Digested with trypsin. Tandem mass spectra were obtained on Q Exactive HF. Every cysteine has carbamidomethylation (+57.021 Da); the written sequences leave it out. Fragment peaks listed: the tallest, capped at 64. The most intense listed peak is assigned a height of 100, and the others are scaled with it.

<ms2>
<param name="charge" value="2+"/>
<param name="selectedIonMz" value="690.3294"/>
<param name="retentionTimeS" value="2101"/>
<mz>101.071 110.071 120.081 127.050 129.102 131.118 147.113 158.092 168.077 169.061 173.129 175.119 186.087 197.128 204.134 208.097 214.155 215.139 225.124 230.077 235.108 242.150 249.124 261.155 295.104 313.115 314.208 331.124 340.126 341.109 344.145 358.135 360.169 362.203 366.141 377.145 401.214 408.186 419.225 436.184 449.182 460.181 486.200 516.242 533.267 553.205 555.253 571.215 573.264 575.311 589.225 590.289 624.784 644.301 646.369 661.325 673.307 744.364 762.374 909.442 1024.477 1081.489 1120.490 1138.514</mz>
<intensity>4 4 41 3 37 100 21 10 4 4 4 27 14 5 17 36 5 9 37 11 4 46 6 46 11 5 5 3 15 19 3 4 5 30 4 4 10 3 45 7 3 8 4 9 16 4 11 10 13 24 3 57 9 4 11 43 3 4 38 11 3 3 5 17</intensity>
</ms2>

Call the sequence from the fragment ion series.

The precursor ion at m/z 690.3294 carries charge 2+, so its neutral mass is 1378.644 Da.

y series, read from the C-terminus, beginning at water plus a proton (19.018):
y1 147.113: +128.095 = K
y2 204.134: +57.021 = G
y3 261.155: +57.021 = G
y4 362.203: +101.048 = T
y5 419.225: +57.022 = G
y6 533.267: +114.042 = N
y7 590.289: +57.022 = G
y8 661.325: +71.036 = A
y9 762.374: +101.049 = T
y10 909.442: +147.068 = F
y11 1024.477: +115.035 = D
y12 1081.489: +57.012 = G
y13 1138.514: +57.025 = G
Remainder from the last y ion to MH+: 241.14 = possibly L/I + Q

Together the steps give [241.14 Da]GGDFTAGNGTGGK, with each open stretch written as its mass.

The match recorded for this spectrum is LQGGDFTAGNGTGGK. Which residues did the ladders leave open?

- LQ: calculated 241.143, observed 241.14
The whole peptide comes to 1378.648 Da, against 1378.644 measured.

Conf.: very strong
Peak labels: immonium Q (101.071), immonium F (120.081), y1-H2O (129.102), y1 (147.113), int QG-CO (158.092), int QG (186.087), y2 (204.134), a2 (214.155), b2-NH3 (225.124), int GGD (230.077), b2 (242.150), int FT (249.124), y3 (261.155), int QGGD (358.135), y4 (362.203), int GGDF (377.145), y5-H2O (401.214), y5 (419.225), y6-NH3 (516.242), y6 (533.267), y7-NH3 (573.264), y7 (590.289), y14-H2O++ (624.784), y8-NH3 (644.301), y8 (661.325), y9-H2O (744.364), y9 (762.374), y10 (909.442), y11 (1024.477), y12 (1081.489), y13 (1138.514)